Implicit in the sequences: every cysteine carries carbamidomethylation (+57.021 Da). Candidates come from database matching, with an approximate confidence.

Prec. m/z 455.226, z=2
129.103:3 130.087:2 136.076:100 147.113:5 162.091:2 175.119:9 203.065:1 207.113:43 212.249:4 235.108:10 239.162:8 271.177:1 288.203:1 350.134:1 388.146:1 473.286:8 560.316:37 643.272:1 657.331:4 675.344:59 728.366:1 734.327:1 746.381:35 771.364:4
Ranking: {"YADSGQLR": "99%"}
Elemental formula: C38H60N12O14 | Intensity explained: 91% | Cleavages seen: 6 of 7 | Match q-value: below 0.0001 | Source protein: DNA polymerase III, delta prime subunit domain protein (BruAb1_0999, Q57DD5) | Position in protein: 302-309 | Taxon: Brucella abortus | Residues the ladder does not order: G5-Q6
Peak annotations:
136.076,imm Y
175.119,y_1
203.065,int(DS)
207.113,a_2
235.108,b_2
271.177,y_2-NH3
288.203,y_2
350.134,b_3
388.146,int(DSGQ)
473.286,y_4
560.316,y_5
657.331,y_6-H2O
675.344,y_6
728.366,y_7-H2O
746.381,y_7

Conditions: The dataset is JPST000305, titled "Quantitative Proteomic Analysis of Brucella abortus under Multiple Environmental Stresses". The sample was obtained from Brucella abortus. Experimental condition: strain: 104-M; material: cells. Proteolysis was carried out with trypsin. Instrument of acquisition: Q Exactive.